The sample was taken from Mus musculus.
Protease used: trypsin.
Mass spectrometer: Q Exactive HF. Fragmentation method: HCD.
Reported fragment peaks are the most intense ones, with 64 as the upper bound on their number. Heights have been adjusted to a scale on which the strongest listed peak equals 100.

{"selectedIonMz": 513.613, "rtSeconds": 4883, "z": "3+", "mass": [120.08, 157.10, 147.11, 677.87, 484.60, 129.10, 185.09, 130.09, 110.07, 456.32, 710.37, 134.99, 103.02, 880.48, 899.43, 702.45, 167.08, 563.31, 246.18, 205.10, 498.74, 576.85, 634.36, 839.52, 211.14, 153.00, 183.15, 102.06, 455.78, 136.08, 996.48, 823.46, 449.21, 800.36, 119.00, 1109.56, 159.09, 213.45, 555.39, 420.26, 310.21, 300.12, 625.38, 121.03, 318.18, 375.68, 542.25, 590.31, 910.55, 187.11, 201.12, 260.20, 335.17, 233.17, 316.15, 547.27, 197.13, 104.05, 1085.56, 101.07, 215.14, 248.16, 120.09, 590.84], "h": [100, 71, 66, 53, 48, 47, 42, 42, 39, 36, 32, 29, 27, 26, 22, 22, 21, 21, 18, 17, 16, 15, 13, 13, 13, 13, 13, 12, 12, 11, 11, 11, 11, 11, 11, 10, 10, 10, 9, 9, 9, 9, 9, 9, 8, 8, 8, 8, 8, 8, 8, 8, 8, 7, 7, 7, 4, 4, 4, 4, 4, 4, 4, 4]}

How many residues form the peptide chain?
14 residues.

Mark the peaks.
102.06 immonium E
110.07 immonium H
120.08 immonium F
129.10 y1-H2O+
130.09 y1-NH3+
147.11 y1+
157.10 a2+
167.08 b2-H2O+
183.15 PL-CO internal
185.09 b2+
197.13 VP internal
211.14 PL internal
246.18 y2+
300.12 PSD internal
310.21 VPL internal
316.15 SDL internal
420.26 y7++
455.78 y8++
456.32 y4+
484.60 y13+++
542.25 b10++
555.39 y5+
576.85 y10++
634.36 y11++
677.87 y12++
702.45 y6+
839.52 y7+
910.55 y8+

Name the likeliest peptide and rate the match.
SPSDLEAHFVPLVK (99%)